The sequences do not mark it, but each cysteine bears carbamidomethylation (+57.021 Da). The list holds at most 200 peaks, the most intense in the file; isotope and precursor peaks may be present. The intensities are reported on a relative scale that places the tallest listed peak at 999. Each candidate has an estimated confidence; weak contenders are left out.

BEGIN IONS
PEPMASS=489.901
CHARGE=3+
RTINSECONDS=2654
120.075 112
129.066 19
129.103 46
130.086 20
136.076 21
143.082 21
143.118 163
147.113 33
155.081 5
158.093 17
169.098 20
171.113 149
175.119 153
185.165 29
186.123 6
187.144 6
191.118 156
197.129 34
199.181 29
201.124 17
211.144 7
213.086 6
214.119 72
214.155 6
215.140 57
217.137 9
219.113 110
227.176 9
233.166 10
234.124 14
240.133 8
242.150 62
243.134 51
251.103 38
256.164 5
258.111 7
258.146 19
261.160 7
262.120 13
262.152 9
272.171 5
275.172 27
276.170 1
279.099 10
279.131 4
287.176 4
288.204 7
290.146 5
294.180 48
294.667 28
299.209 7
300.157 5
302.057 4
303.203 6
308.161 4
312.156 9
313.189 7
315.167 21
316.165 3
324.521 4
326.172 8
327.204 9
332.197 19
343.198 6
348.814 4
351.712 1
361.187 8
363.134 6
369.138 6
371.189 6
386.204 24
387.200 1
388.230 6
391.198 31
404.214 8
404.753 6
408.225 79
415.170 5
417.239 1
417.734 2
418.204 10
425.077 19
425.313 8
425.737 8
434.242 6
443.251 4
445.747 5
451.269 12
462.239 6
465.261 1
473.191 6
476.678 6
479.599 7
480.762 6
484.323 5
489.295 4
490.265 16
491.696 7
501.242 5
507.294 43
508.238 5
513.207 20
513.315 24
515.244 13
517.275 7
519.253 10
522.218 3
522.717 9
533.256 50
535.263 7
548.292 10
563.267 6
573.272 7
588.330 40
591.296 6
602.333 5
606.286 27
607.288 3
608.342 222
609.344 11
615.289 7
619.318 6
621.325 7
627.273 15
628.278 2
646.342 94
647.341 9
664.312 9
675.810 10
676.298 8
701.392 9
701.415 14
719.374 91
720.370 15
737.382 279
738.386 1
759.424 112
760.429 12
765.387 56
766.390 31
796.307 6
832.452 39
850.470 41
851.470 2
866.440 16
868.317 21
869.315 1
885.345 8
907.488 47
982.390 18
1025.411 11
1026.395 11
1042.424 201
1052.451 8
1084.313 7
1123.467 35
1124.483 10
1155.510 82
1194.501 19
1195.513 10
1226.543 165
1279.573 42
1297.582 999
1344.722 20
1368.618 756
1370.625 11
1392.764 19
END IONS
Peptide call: VAAALPGMESTQDR and a sodium ion in place of a proton (+21.982 Da), position not fixed by the fragments (90%)
Peak labels: 1297.582 [y12], 1368.618 [y13], 1042.424 [y9], 1226.543 [y11], 143.118 [a2], 175.119 [y1], 171.113 [b2], 1155.510 [y10], 214.119 [internal AAA], 242.150 [b3], 1279.573 [y12-H2O], 606.286 [y5], 143.082 [internal AA], 513.207 [y9-NH3²⁺], 158.093 [y1-NH3], 418.204 [y3], 519.253 [y4], 675.810 [y13-H2O²⁺], 327.204 [internal AAAL], 676.298 [y13-NH3²⁺], 313.189 [b4], 211.144 [internal LP], 473.191 [y8²⁺], 214.155 [a3], 256.164 [internal AAL], 155.081 [internal PG], 290.146 [y2], 501.242 [y4-H2O], 607.288 [y5+i]

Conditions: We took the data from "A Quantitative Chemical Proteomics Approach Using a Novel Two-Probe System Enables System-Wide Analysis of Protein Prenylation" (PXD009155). Species listed for the study: Homo sapiens and Mus musculus. Proteins were cut into peptides with trypsin. Instrument of acquisition: Q Exactive.